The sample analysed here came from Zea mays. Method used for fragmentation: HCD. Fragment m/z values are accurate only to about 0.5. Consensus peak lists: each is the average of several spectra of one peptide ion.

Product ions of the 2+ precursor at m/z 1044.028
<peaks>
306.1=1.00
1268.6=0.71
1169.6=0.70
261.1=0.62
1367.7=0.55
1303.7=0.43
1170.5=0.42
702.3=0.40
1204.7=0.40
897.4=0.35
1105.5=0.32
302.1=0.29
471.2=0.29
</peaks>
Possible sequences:
1) TGFLSDVVVNSALVNM[+15.9949]YNK [good]
Formula: C92H147N23O30S | Share of listed intensity explained: 80% | Bonds covered: 7 of 18 | Order not shown by the fragments: T1-F3, L4-V7, N10-A12, V14-Y17, N18-K19
Matched peaks: 306.1 is b3; 1268.6 is y11; 1169.6 is y10; 261.1 is y2; 1367.7 is y12; 1303.7 is b13; 1170.5 is y10 13C; 702.3 is b7-18; 897.4 is y7